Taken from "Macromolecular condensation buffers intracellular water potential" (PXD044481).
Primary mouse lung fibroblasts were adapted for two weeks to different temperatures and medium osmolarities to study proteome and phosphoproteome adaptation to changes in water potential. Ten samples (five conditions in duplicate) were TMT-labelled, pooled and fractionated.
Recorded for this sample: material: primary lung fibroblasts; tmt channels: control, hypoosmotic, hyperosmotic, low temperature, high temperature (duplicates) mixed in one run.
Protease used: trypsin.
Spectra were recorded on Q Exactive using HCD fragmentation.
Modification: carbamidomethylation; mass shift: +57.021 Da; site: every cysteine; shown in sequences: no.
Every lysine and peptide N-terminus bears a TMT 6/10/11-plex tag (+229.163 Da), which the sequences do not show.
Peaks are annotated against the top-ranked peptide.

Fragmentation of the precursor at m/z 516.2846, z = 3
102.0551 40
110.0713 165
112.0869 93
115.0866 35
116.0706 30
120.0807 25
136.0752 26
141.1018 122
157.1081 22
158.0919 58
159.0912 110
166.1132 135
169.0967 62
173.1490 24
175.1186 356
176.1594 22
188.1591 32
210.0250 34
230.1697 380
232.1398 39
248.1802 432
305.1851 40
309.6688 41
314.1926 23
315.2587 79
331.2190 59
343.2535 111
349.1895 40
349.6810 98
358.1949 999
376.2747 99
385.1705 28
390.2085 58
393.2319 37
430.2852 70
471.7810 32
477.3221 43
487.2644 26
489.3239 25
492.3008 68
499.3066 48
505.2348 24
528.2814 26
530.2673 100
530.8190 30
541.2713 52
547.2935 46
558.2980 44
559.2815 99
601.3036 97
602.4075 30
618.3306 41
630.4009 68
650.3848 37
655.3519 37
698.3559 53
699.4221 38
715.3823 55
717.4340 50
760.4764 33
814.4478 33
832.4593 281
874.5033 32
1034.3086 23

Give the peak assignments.
102.0551 imm(E); 112.0869 imm(R-NH3); 141.1018 internal PA-CO; 157.1081 y1-H2O; 158.0919 y1-NH3; 166.1132 y2^2; 169.0967 internal PA; 175.1186 y1; 230.1697 cleaved tag; 309.6688 y5^2; 314.1926 y2-NH3; 315.2587 a1; 331.2190 y2; 343.2535 b1; 349.1895 y6-H2O^2; 349.6810 y6-NH3^2; 358.1949 y6^2; 385.1705 internal PASE; 430.2852 b2; 489.3239 a3; 499.3066 b3-H2O; 530.2673 y4-NH3; 541.2713 internal PASER; 547.2935 y4; 559.2815 y10^2; 601.3036 y5-NH3; 602.4075 a4; 618.3306 y5; 630.4009 b4; 698.3559 y6-NH3; 699.4221 b5-H2O; 715.3823 y6; 717.4340 b5; 814.4478 b6-H2O; 832.4593 b6

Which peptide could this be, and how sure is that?
LSSLSDPASERR
Confidence in the match: very high, 99%